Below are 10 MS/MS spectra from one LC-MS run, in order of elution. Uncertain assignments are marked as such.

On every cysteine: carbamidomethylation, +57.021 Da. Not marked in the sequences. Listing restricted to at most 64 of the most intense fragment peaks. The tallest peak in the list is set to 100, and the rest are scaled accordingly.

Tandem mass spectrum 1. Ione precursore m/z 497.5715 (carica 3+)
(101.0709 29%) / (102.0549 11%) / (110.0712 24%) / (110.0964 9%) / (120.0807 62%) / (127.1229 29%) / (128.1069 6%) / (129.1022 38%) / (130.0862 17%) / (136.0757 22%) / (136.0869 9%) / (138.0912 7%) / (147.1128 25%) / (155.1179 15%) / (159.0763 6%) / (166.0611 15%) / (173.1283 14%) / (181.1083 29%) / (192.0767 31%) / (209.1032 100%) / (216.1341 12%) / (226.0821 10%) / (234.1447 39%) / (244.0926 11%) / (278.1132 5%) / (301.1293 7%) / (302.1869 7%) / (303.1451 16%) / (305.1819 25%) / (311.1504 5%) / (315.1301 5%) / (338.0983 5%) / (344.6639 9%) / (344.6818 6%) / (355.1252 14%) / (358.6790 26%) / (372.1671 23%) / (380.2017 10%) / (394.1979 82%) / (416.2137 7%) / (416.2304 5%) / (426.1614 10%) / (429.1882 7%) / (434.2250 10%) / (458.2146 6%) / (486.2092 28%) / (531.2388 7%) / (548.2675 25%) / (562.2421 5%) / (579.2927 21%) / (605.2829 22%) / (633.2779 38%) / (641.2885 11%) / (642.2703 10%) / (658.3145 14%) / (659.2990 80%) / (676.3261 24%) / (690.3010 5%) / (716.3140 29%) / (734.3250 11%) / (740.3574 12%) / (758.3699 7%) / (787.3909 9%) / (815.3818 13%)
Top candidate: AHYGGFT[Dehydrated]VQNEASK
ID confidence: leaning
Other contenders: none
Fragment matches: b2 (209.1032), y6-NH3 (659.2990), imm F (120.0807), y2 (234.1447), b6 (633.2779), y1-H2O (129.1022), imm Q (101.0709), a2 (181.1083), b7 (716.3140), b5 (486.2092), y1 (147.1128), y3 (305.1819), y5 (548.2675), y6 (676.3261), imm H (110.0712), b3 (372.1671), a6 (605.2829), imm Y (136.0757), y1-NH3 (130.0862), y6-H2O (658.3145), b8 (815.3818), y2-H2O (216.1341), internal NE (244.0926), imm E (102.0549), y4 (434.2250), internal NE-H2O (226.0821), a8 (787.3909), y4-H2O (416.2137), internal HY (301.1293), y7-NH3 (758.3699), y5-NH3 (531.2388), b4 (429.1882), a5 (458.2146), internal AS (159.0763), internal YGG (278.1132), internal NEA (315.1301)

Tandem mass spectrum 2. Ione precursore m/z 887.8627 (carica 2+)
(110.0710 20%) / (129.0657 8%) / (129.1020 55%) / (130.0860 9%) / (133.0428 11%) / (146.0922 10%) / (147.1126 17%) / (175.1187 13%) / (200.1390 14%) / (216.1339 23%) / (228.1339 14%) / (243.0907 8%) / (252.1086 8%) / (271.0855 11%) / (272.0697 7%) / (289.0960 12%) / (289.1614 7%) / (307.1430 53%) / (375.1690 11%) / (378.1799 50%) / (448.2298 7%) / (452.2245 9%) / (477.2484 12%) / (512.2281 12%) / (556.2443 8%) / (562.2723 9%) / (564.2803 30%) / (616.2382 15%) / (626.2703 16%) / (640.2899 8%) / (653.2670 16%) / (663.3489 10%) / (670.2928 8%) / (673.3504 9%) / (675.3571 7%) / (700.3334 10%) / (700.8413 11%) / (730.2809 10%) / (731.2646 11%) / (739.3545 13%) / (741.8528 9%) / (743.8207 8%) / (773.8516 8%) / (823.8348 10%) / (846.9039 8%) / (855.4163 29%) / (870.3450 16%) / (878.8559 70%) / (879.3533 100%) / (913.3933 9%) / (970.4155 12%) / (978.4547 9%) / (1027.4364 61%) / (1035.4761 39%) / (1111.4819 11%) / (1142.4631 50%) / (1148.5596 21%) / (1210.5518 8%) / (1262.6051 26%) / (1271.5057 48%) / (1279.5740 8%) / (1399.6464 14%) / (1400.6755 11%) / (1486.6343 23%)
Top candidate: QCSKEDGGGWW[Dioxidation]YNR
ID confidence: fairly confident
Other contenders: none
Fragment matches: p-NH3²⁺ (879.3533), p-H2O²⁺ (878.8559), y8 (1027.4364), y9 (1142.4631), y10 (1271.5057), internal SK (216.1339), y12 (1486.6343), y4-NH3 (653.2670), b5-NH3 (616.2382), y1 (175.1187), y7 (970.4155), b2 (289.0960), b6-NH3 (731.2646), imm C(cam) (133.0428), b2-H2O (271.0855), b6-H2O (730.2809), y13²⁺ (823.8348), y6 (913.3933), y3 (452.2245), y12²⁺ (743.8207), y4 (670.2928), b2-NH3 (272.0697), y2 (289.1614)

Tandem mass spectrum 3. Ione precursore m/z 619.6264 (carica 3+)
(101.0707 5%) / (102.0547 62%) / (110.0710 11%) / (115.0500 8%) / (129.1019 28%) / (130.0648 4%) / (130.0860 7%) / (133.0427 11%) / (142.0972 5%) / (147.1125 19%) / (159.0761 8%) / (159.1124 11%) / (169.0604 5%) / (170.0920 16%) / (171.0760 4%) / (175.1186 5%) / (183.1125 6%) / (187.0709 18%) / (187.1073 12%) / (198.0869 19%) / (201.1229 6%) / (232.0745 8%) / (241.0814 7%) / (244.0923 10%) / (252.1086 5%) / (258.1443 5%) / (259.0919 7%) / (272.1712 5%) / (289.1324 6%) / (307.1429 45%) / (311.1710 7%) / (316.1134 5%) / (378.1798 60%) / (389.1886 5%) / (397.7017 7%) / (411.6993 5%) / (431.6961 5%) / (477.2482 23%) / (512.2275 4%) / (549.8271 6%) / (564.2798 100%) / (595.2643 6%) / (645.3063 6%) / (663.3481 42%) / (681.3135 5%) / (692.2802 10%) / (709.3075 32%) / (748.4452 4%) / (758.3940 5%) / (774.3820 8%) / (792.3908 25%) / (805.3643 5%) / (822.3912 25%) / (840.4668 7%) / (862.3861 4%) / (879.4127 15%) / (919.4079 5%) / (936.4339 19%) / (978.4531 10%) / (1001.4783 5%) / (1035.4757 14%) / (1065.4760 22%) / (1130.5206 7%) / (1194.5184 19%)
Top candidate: [Formyl]-ANLMHNLGGEEVSVACK
ID confidence: tentative
Other contenders: none
Fragment matches: y5 (564.2798), imm E (102.0547), y3 (378.1798), y2 (307.1429), y6 (663.3481), b6 (709.3075), y1-H2O (129.1019), y7 (792.3908), b7 (822.3912), y4 (477.2482), b10 (1065.4760), b9 (936.4339), b11 (1194.5184), y1 (147.1125), internal GE (187.0709), b8 (879.4127), y10 (1035.4757), internal VS (187.1073), internal VS-CO (159.1124), imm H (110.0710), imm C(cam) (133.0427), y9 (978.4531), b6-NH3 (692.2802), internal GGE (244.0923), internal GE-CO (159.0761), internal AC (232.0745), y7-H2O (774.3820), internal GG (115.0500), y1-NH3 (130.0860), internal EE (259.0919), internal EE-H2O (241.0814), b5 (595.2643), b5-H2O²⁺ (289.1324), internal HN (252.1086), b7-NH3 (805.3643), b9-NH3 (919.4079), internal SVA (258.1443), internal GEE (316.1134), internal GE-H2O (169.0604), b8-NH3²⁺ (431.6961), b7²⁺ (411.6993), a6 (681.3135), b8-NH3 (862.3861)

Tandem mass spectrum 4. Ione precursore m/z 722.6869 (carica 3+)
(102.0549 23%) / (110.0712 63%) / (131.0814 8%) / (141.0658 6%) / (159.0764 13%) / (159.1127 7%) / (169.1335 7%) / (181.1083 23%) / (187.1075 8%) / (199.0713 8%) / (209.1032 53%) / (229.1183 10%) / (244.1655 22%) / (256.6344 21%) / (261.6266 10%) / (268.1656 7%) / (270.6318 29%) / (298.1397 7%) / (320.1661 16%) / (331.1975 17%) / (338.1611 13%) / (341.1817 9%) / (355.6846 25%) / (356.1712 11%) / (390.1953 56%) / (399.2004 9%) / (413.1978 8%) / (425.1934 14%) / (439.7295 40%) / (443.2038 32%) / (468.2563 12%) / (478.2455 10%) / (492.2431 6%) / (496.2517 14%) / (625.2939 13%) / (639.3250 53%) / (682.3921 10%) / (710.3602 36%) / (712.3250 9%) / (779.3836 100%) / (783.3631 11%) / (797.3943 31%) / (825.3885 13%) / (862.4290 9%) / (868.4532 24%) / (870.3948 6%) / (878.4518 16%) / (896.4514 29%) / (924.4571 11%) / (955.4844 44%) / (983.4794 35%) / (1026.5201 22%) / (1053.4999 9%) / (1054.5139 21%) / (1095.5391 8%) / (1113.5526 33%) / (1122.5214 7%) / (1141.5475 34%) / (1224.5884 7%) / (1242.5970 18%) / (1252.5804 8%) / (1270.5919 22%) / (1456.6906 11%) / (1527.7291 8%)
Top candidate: HAFSPVASVES[Formyl]ASGETLHSPK
ID confidence: doubtful
Other contenders: HAFSPVAS[Formyl]VESASGETLHSPK [doubtful]; HAFSPVASVESAS[Formyl]GETLHSPK [doubtful]
Fragment matches under the best match: b8-H2O (779.3836), imm H (110.0712), b8-H2O²⁺ (390.1953), b2 (209.1032), b6 (639.3250), y9 (955.4844), b9-H2O²⁺ (439.7295), b7 (710.3602), y11 (1141.5475), b4 (443.2038), b8 (797.3943), b5²⁺ (270.6318), b7²⁺ (355.6846), y8 (868.4532), a2 (181.1083), imm E (102.0549), y12 (1270.5919), y10 (1026.5201), y2 (244.1655), y3 (331.1975), b9-H2O (878.4518), b6²⁺ (320.1661), b4-H2O (425.1934), b3-H2O (338.1611), internal AS (159.0764), y4 (468.2563), y14 (1456.6906), b3 (356.1712), y9²⁺ (478.2455), internal VE (229.1183), y6 (682.3921), b5-H2O²⁺ (261.6266), b8²⁺ (399.2004), y17²⁺ (862.4290), y15 (1527.7291), internal AS-CO (131.0814), internal SV (187.1075), y12-H2O (1252.5804), b11-H2O (1122.5214), internal SV-CO (159.1127), internal PVA (268.1656), internal AS-H2O (141.0658)

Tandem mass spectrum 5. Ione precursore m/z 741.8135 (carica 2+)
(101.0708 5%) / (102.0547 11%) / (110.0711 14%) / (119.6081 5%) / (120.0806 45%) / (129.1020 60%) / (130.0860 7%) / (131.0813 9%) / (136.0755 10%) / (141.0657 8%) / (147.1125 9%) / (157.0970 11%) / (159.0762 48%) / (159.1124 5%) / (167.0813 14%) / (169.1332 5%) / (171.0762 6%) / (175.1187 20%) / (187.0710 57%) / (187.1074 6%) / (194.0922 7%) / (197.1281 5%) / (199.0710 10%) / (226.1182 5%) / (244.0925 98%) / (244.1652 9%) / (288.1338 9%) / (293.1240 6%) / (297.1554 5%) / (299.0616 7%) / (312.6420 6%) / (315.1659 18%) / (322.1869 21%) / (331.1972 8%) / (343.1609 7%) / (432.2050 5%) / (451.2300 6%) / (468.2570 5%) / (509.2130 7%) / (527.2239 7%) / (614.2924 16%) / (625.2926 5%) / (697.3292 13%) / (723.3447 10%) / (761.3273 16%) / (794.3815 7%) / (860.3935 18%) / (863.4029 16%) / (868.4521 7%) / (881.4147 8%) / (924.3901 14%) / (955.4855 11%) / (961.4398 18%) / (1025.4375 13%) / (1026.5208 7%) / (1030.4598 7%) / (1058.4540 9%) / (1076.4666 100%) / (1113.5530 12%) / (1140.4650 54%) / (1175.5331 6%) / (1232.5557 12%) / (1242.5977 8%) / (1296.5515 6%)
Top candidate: DAGVS[Formyl]TYM[Oxidation]YEFR
ID confidence: fairly confident
Other contenders: none
Fragment matches: y8-CH4SO (1076.4666), b3 (244.0925), internal GV-CO (129.1020), b2 (187.0710), y8 (1140.4650), a2 (159.0762), imm F (120.0806), y2 (322.1869), y1 (175.1187), y6-CH4SO (860.3935), a4 (315.1659), y7-CH4SO (961.4398), y5 (761.3273), y4 (614.2924), y6 (924.3901), y7 (1025.4375), y5-CH4SO (697.3292), y10-CH4SO (1232.5557), internal GV (157.0970), imm E (102.0547), imm Y (136.0755), b4 (343.1609), y9-CH4SO (1175.5331), y3 (451.2300), y10 (1296.5515)

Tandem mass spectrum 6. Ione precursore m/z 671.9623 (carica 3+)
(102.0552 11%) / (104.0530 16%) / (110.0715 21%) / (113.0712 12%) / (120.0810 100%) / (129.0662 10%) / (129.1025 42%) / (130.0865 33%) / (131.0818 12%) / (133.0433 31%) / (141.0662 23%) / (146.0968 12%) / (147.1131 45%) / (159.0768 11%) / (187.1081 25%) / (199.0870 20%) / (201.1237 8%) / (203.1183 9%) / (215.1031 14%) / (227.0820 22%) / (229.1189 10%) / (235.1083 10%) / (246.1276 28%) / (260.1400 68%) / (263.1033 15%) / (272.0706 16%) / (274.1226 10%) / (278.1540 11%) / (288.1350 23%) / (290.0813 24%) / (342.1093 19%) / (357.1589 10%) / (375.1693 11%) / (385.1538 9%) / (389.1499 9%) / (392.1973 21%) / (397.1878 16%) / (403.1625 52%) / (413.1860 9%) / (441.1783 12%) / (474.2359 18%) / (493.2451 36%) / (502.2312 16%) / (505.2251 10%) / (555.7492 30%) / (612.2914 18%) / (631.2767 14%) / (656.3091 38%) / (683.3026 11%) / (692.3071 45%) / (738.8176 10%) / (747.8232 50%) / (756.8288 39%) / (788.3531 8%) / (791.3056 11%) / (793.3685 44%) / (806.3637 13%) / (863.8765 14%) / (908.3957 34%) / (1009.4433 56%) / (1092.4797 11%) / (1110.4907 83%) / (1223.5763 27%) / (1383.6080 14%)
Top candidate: GTFD[Dehydrated]VECLTTDHYTGGMK
ID confidence: tentative
Other contenders: GT[Dehydrated]FDVECLTTDHYTGGMK [tentative]
Fragment matches under the best match: imm F (120.0810), y10 (1110.4907), y9 (1009.4433), b4 (403.1625), y13-H2O²⁺ (747.8232), y12²⁺ (692.3071), y1 (147.1131), y7 (793.3685), y1-H2O (129.1025), y13²⁺ (756.8288), y6 (656.3091), y5 (493.2451), y8 (908.3957), y1-NH3 (130.0865), imm C(cam) (133.0433), y10²⁺ (555.7492), internal CL-CO (246.1276), y11 (1223.5763), internal EC (290.0813), b2-H2O (141.0662), b3-H2O (288.1350), y4 (392.1973), imm H (110.0715), y11²⁺ (612.2914), a5 (474.2359), y7²⁺ (397.1878), internal EC-H2O (272.0706), imm M (104.0530), b5 (502.2312), y12 (1383.6080), b6 (631.2767), y14²⁺ (806.3637), a2 (131.0818), y4-NH3 (375.1693), b2 (159.0768), imm E (102.0552), y2 (278.1540), y10-H2O (1092.4797), b7 (791.3056), y12-H2O²⁺ (683.3026), internal VE (229.1189), internal CL (274.1226), y9²⁺ (505.2251), internal VEC (389.1499), b4-H2O (385.1538), internal VE-CO (201.1237)

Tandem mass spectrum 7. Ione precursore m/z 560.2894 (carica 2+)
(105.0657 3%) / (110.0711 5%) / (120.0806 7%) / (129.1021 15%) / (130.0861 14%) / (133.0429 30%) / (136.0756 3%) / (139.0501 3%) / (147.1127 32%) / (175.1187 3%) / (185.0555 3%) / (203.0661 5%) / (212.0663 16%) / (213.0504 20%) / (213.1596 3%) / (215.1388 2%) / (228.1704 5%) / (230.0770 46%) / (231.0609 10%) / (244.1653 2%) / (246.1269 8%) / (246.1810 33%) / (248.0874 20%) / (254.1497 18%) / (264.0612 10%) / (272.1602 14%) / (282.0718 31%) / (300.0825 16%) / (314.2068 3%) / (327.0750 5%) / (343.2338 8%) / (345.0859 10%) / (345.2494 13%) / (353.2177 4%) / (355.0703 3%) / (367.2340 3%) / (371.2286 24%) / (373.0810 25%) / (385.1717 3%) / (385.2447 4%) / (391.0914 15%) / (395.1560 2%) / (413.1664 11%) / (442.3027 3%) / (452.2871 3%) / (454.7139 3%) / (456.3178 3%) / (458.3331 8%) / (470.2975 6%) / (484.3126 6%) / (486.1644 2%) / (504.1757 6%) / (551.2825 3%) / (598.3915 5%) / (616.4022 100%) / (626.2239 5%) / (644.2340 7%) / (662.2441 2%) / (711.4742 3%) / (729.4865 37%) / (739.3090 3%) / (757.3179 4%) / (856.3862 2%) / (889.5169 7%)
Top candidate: [Formyl]-DSCIGTLVVK
ID confidence: leaning
Other contenders: DS[Formyl]CIGTLVVK [doubtful]
Fragment matches under the best match: y6 (616.4022), y7 (729.4865), y2 (246.1810), y1 (147.1127), imm C(cam) (133.0429), b3-H2O (373.0810), internal GTLV (371.2286), b2-H2O (213.0504), internal IGT-H2O (254.1497), b3 (391.0914), y1-H2O (129.1021), internal IGT (272.1602), y1-NH3 (130.0861), y3 (345.2494), b2 (231.0609), y4 (458.3331), y8 (889.5169), b6-H2O (644.2340), b4 (504.1757), y6-H2O (598.3915), a2 (203.0661), y2-H2O (228.1704), b7-H2O (757.3179), internal IGTL (385.2447), p-H2O²⁺ (551.2825), y7-H2O (711.4742), internal TLV (314.2068), internal LV (213.1596), internal TL (215.1388), b4-H2O (486.1644), b8-H2O (856.3862), b6 (662.2441)

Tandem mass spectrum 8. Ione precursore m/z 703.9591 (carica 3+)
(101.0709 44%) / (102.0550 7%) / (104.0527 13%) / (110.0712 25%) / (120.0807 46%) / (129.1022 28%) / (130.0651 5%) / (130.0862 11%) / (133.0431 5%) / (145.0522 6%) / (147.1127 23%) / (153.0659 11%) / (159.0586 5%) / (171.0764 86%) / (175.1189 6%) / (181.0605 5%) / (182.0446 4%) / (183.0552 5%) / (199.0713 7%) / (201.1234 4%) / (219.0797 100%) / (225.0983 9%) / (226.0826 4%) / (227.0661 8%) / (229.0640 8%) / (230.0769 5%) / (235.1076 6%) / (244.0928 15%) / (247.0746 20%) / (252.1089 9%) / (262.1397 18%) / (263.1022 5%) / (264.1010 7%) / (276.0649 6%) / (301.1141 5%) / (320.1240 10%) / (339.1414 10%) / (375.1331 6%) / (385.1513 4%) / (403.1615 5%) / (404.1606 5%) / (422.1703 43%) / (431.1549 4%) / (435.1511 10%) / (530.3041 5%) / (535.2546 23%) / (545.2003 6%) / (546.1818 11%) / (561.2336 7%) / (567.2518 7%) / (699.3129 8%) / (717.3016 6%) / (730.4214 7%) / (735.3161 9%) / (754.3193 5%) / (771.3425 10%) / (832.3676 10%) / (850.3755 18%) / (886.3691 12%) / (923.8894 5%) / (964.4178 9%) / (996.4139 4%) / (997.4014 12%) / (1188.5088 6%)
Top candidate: DMQDGFDISHNPW[Dioxidation]ICDK
ID confidence: fairly confident
Other contenders: none
Fragment matches: a2 (219.0797), imm F (120.0807), imm Q (101.0709), y3 (422.1703), y1-H2O (129.1022), imm H (110.0712), y4 (535.2546), y1 (147.1127), b2 (247.0746), y6 (850.3755), y2 (262.1397), internal QD (244.0928), imm M (104.0527), y1-NH3 (130.0862), y6-H2O (832.3676), internal DGFD (435.1511), internal SHN (339.1414), internal DGF (320.1240), y7 (964.4178), y5-H2O (735.3161), internal HN (252.1089), internal SH (225.0983), b2-H2O (229.0640), b3 (375.1331), y9 (1188.5088), internal CD (276.0649), internal FD-CO (235.1076), y3-H2O (404.1606), internal FD (263.1022), y15-NH3²⁺ (923.8894), internal QDG (301.1141), imm C(cam) (133.0431), internal IS (201.1234)

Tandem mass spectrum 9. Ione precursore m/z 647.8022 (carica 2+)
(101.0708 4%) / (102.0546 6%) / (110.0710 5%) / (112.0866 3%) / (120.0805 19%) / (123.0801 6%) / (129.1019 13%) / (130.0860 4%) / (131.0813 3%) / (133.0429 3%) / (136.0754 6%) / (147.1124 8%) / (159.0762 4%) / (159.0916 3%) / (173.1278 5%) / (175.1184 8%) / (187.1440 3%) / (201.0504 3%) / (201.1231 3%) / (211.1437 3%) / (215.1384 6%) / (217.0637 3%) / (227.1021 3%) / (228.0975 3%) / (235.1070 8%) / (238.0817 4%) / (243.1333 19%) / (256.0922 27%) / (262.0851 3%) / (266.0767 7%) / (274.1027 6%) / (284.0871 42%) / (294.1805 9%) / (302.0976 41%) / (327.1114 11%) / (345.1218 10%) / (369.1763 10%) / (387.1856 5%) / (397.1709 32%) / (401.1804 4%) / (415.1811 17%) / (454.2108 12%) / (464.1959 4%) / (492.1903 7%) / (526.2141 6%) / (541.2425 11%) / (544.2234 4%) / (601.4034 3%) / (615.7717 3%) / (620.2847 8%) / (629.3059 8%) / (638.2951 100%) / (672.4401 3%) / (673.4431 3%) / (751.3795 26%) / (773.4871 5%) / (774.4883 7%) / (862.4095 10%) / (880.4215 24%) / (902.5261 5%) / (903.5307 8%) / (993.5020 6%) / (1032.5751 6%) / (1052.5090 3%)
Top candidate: [Formyl]-DGTIEIPSCFK
ID confidence: fairly confident
Other contenders: none
Fragment matches: y5 (638.2951), b3-H2O (284.0871), b3 (302.0976), b4-H2O (397.1709), y6 (751.3795), y7 (880.4215), internal IE (243.1333), imm F (120.0805), b4 (415.1811), y1-H2O (129.1019), y3 (454.2108), internal PSC-H2O (327.1114), y4 (541.2425), internal PSC (345.1218), y7-H2O (862.4095), y2 (294.1805), y1 (147.1124), y5-H2O (620.2847), internal PSCF (492.1903), y8 (993.5020), internal TI (215.1384), a3 (274.1027), imm E (102.0546), b5-H2O (526.2141), a4 (387.1856), b5 (544.2234), internal GT (159.0762), y1-NH3 (130.0860), internal IP (211.1437), imm C(cam) (133.0429), internal TI-CO (187.1440), b2 (201.0504), internal GT-CO (131.0813)

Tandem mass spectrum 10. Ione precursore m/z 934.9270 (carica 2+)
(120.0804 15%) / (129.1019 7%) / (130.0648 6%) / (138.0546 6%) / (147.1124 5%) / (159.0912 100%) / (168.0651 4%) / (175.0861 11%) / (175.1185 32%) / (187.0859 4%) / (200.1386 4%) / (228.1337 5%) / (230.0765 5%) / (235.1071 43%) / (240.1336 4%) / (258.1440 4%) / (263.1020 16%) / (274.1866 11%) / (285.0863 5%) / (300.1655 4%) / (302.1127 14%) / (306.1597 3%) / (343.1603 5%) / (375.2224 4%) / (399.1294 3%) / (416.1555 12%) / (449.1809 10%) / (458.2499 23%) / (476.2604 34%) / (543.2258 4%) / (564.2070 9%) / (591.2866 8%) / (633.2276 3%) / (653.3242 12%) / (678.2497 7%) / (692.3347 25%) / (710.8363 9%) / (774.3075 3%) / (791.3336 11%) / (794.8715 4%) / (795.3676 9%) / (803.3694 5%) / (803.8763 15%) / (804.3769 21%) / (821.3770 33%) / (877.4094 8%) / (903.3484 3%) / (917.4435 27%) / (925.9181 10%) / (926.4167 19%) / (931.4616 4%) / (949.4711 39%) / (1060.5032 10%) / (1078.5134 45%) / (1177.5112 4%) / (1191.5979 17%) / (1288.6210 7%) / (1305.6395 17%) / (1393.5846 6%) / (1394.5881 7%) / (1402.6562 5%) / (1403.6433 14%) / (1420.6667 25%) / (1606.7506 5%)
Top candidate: DFWDNLEKETDW[Oxidation]VR
ID confidence: fairly confident
Other contenders: none
Fragment matches: imm W (159.0912), y8 (1078.5134), a2 (235.1071), y7 (949.4711), y3 (476.2604), y6 (821.3770), y1 (175.1185), y11 (1420.6667), y5 (692.3347), y3-H2O (458.2499), y12²⁺ 13C (804.3769), p-NH3²⁺ (926.4167), y9 (1191.5979), y10 (1305.6395), b2 (263.1020), imm F (120.0804), y12²⁺ (803.8763), internal WD (302.1127), y11-NH3 (1403.6433), internal WDN (416.1555), y10²⁺ (653.3242), y2 (274.1866), b6 (791.3336), b3 (449.1809), p-H2O²⁺ (925.9181), y8-H2O (1060.5032), b4 (564.2070), y11²⁺ (710.8363), y12-NH3²⁺ (795.3676), y13²⁺ (877.4094), y4 (591.2866), y10-NH3 (1288.6210), b5 (678.2497), b11 13C (1394.5881), b11 (1393.5846), internal DN (230.0765), y6-H2O (803.3694), y11-H2O (1402.6562), y12 (1606.7506), internal DNL (343.1603), internal NL (228.1337), y7-H2O (931.4616), b9 (1177.5112), internal NL-CO (200.1386), internal EK-H2O (240.1336), internal EK (258.1440), y12-H2O²⁺ (794.8715), b6-NH3 (774.3075), b7-NH3 (903.3484)

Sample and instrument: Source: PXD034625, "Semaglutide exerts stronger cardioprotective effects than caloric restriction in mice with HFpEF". Origin (species): Mus musculus. The sample: material: blood plasma. enzyme=trypsin. Ion dissociation was performed by HCD.